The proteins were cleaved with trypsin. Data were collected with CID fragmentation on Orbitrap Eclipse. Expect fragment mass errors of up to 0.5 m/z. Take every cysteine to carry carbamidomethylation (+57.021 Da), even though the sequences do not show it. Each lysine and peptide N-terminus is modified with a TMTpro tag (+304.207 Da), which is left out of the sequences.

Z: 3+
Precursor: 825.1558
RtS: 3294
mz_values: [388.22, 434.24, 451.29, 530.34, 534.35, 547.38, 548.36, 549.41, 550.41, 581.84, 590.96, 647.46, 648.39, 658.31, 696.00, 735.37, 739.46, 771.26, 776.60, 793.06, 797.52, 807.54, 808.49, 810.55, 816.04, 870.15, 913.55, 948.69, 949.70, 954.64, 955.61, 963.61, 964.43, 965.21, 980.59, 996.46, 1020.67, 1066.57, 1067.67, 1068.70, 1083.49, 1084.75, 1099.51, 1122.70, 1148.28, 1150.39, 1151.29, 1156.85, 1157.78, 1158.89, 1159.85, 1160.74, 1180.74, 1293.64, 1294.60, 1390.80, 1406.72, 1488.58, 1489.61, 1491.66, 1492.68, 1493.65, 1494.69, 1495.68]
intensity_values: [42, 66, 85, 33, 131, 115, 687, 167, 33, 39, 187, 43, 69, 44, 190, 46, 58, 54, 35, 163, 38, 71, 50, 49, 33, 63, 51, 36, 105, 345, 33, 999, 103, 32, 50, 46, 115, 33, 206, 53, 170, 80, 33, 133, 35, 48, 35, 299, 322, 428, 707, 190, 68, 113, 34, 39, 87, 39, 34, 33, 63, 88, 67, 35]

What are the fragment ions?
{"451.29": "y1 +K", "548.36": "y2 +P", "980.59": "y3 +K", "1067.67": "y4 +S", "534.35": "y4 2+", "1180.74": "y5 +I", "1390.80": "y7 +PI", "696.00": "y7 2+", "739.46": "y8 2+ +S", "870.15": "y10 2+ +TC", "913.55": "y11 2+ +S", "1020.67": "y13 2+ +LT", "547.38": "b2 +EL", "648.39": "b3 +T", "735.37": "b4 +S", "996.46": "b6 +TC", "1083.49": "b7 +S", "1293.64": "b9 +PI", "1406.72": "b10 +I", "1493.65": "b11 +S", "963.61": "b12 2+ +K", "530.34": "y2-H2O", "810.55": "y9-H2O 2+", "954.64": "b12-H2O 2+", "590.96": "b8 2+ or y5 2+", "549.41": "y2 iso1", "1068.70": "y4 iso1", "1294.60": "b9 iso1", "1494.69": "b11 iso1"}

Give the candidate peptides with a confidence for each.
1. ELTSTCSPIISKPK: secure

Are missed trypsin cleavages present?
None.

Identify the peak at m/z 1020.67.
m/z 1020.67 represents y13 2+, namely the last 13 residues (LTSTCSPIISKPK), charge 2+.